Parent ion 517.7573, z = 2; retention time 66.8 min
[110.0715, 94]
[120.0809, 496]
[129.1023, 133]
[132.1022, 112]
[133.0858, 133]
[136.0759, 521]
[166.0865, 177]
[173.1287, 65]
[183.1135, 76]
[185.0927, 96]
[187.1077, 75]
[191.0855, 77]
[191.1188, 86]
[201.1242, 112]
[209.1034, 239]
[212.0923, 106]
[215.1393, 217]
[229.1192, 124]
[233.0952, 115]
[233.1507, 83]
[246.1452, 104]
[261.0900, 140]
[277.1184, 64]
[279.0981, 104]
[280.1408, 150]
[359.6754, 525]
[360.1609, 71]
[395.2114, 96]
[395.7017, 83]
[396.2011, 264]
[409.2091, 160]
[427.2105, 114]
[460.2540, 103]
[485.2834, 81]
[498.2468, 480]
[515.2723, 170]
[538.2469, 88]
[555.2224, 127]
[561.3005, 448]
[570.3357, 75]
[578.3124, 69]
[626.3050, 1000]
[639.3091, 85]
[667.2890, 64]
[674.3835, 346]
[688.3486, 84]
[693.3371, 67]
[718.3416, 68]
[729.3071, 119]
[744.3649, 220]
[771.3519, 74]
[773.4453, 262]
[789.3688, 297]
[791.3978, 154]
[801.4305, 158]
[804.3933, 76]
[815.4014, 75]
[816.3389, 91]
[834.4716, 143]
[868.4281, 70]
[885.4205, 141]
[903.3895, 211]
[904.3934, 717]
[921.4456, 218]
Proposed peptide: AHAFAQYNL, very high
PTMs: none; Precursor mass error: +1.9 ppm; Cleavages seen: 7 of 8; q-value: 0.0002; Species: Homo sapiens; Residues whose order the peaks leave open: A1-H2
Assignments: 110.0715 is immonium H | 120.0809 is immonium F | 132.1022 is y1 | 136.0759 is immonium Y | 209.1034 is b2 | 229.1192 is y2-17 | 246.1452 is y2 | 280.1408 is b3 | 409.2091 is y3 | 427.2105 is b4 | 498.2468 is b5 | 626.3050 is b6 | 771.3519 is b7-18 | 789.3688 is b7

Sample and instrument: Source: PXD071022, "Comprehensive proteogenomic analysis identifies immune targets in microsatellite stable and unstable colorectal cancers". The biological material was derived from Homo sapiens. The peptides under study were measured in the absence of a protease digestion step. MS used: Orbitrap Ascend.